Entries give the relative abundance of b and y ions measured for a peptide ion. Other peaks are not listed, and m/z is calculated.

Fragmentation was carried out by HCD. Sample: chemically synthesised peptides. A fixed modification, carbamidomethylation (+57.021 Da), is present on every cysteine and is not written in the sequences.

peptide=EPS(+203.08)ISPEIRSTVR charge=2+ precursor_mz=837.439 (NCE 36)
<peaks>
mz[175.1190]=500 "y1"
mz[227.1026]=50 "b2"
mz[366.2298]=70 "y6(2+)"
mz[462.2671]=60 "y4"
mz[479.2774]=90 "y8(2+)"
mz[731.4523]=260 "y6"
mz[772.9175]=1000 "y12(2+)"
mz[957.5476]=100 "y8"
mz[1044.5796]=90 "y9"
</peaks>

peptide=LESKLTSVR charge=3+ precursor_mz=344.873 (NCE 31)
<peaks>
mz[175.1190]=580 "y1"
mz[243.1339]=60 "b2"
mz[274.1874]=90 "y2"
mz[288.1792]=210 "y5(2+)"
mz[352.2267]=150 "y6(2+)"
mz[361.2194]=310 "y3"
mz[395.7427]=120 "y7(2+)"
mz[458.2609]=50 "b4"
mz[460.2640]=150 "y8(2+)"
mz[462.2671]=980 "y4"
mz[575.3511]=1000 "y5"
mz[703.4461]=90 "y6"
</peaks>

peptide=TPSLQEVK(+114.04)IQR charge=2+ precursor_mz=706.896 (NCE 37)
<peaks>
mz[175.1190]=230 "y1"
mz[199.1077]=320 "b2"
mz[286.1397]=220 "b3"
mz[303.1775]=160 "y2"
mz[399.2238]=90 "b4"
mz[416.2616]=190 "y3"
mz[656.3726]=50 "y10(2+)"
mz[658.3995]=380 "y4"
mz[757.4679]=450 "y5"
mz[886.5105]=880 "y6"
mz[997.5313]=250 "b8"
mz[1014.5691]=1000 "y7"
mz[1127.6531]=400 "y8"
mz[1214.6852]=790 "y9"
</peaks>

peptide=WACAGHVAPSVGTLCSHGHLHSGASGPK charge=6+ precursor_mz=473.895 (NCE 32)
<peaks>
mz[147.1128]=170 "y1"
mz[230.1317]=250 "y5(2+)"
mz[244.1656]=270 "y2"
mz[258.1237]=210 "b2"
mz[301.1870]=160 "y3"
mz[342.1396]=140 "b6(2+)"
mz[370.6879]=350 "y8(2+)"
mz[388.2191]=140 "y4"
mz[391.6738]=190 "b7(2+)"
mz[418.1544]=50 "b3"
mz[427.1923]=340 "b8(2+)"
mz[475.7187]=80 "b9(2+)"
mz[477.8897]=280 "y14(3+)"
mz[495.7594]=80 "y10(2+)"
mz[515.5844]=450 "y15(3+)"
mz[516.2776]=310 "y6"
mz[519.2347]=220 "b10(2+)"
mz[524.2701]=280 "y11(2+)"
mz[549.2670]=150 "y16(3+)"
mz[568.2741]=620 "y17(3+)"
mz[592.7996]=360 "y12(2+)"
mz[601.2969]=40 "y18(3+)"
mz[603.3097]=720 "y7"
mz[636.3156]=570 "y13(2+)"
mz[683.2719]=180 "b6"
mz[716.3309]=1000 "y14(2+)"
mz[740.3686]=420 "y8"
mz[772.8730]=280 "y15(2+)"
mz[782.3403]=120 "b7"
mz[823.3968]=40 "y16(2+)"
mz[851.9075]=80 "y17(2+)"
mz[853.3774]=230 "b8"
mz[990.5115]=90 "y10"
mz[1037.4622]=30 "b10"
mz[1047.5330]=140 "y11"
</peaks>